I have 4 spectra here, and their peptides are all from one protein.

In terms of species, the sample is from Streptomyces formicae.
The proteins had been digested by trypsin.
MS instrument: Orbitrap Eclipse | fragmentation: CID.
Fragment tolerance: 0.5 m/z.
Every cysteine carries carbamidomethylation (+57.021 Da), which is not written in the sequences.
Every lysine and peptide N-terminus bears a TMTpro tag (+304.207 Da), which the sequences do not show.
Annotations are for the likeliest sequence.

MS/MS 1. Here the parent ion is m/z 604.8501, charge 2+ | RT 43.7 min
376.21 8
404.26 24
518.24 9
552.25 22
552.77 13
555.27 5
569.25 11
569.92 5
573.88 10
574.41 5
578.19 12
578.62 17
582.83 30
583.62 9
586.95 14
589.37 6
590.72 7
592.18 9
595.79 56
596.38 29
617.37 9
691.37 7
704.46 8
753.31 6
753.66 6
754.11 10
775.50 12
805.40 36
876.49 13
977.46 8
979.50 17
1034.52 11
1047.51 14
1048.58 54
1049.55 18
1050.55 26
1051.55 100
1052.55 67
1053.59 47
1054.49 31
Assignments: 376.21 -> a1; 404.26 -> b1; 518.24 -> b2; 574.41 -> y6-H2O; 589.37 -> a3; 592.18 -> y6; 595.79 -> p-H2O(2+); 617.37 -> b3; 691.37 -> y7; 704.46 -> b4; 775.50 -> b5; 805.40 -> y8; 876.49 -> b6; 977.46 -> b7; 1034.52 -> b8
Candidate: VNVSATTGR
Confidence: very high, 99%

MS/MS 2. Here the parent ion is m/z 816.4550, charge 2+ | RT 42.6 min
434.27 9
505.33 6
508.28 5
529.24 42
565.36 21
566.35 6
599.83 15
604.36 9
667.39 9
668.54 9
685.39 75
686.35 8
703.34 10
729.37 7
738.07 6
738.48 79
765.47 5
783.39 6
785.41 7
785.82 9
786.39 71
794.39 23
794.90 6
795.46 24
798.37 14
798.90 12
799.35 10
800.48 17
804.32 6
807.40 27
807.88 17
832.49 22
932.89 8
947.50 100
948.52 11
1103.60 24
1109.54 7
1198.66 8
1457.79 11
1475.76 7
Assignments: 434.27 -> b1; 505.33 -> b2; 529.24 -> y5; 599.83 -> y11(2+); 604.36 -> b3; 667.39 -> y6-H2O; 685.39 -> y6; 686.35 -> y6+i; 703.34 -> b4; 729.37 -> b11(2+); 783.39 -> y7-NH3; 800.48 -> y7; 807.40 -> p-H2O(2+); 832.49 -> b5; 947.50 -> b6; 948.52 -> b6+i; 1103.60 -> b7; 1109.54 -> y10-H2O; 1198.66 -> y11; 1457.79 -> b11
Candidate: EAVVEDRPGVTR
Confidence: very high, 99%

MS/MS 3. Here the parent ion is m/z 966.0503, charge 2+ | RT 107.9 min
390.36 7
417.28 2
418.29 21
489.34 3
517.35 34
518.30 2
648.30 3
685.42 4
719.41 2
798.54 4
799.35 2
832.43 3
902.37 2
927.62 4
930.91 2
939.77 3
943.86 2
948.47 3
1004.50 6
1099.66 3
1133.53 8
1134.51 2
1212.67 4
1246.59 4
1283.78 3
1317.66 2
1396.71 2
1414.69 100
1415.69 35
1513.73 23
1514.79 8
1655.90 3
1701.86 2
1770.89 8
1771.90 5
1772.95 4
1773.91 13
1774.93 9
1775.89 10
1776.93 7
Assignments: 390.36 -> a1; 418.29 -> b1; 489.34 -> a2; 517.35 -> b2; 518.30 -> b2+i; 648.30 -> y5; 685.42 -> b4; 719.41 -> y6; 798.54 -> b5; 799.35 -> b5+i; 832.43 -> y7; 927.62 -> b6; 1004.50 -> y9; 1099.66 -> b8; 1133.53 -> y10; 1134.51 -> y10+i; 1212.67 -> b9; 1246.59 -> y11; 1283.78 -> b10; 1317.66 -> y12; 1396.71 -> y13-H2O; 1414.69 -> y13; 1415.69 -> y13+i; 1513.73 -> y14; 1514.79 -> y14+i; 1655.90 -> b13
Candidate: LVPAIETALAGWETR
Confidence: very high, 99%

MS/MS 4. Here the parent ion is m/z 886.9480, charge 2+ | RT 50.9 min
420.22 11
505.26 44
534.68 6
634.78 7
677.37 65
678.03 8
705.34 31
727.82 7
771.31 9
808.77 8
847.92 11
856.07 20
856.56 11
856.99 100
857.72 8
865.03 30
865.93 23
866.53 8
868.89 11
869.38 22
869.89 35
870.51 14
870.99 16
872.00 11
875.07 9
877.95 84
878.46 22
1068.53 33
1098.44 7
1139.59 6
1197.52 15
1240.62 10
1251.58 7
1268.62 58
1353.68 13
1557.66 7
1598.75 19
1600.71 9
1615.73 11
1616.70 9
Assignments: 420.22 -> b1; 505.26 -> y4; 534.68 -> b6(2+); 634.78 -> b8(2+); 677.37 -> y11(2+); 705.34 -> y6; 727.82 -> b9(2+); 771.31 -> b10(2+); 877.95 -> p-H2O(2+); 1068.53 -> b6; 1098.44 -> y9; 1139.59 -> b7; 1197.52 -> y10; 1240.62 -> a8; 1251.58 -> b8-NH3; 1268.62 -> b8; 1353.68 -> y11; 1598.75 -> b11
Candidate: DRVTYEAEWSGR
Confidence: very high, 99%

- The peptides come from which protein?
  GTPase Der (der, A0A291Q5A9).

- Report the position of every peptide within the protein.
  EAVVEDRPGVTR (79-90), DRVTYEAEWSGR (91-102), VNVSATTGR (378-386), LVPAIETALAGWETR (391-405).

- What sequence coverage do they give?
  The peptides include 48 of the 492 residues of the protein (10%).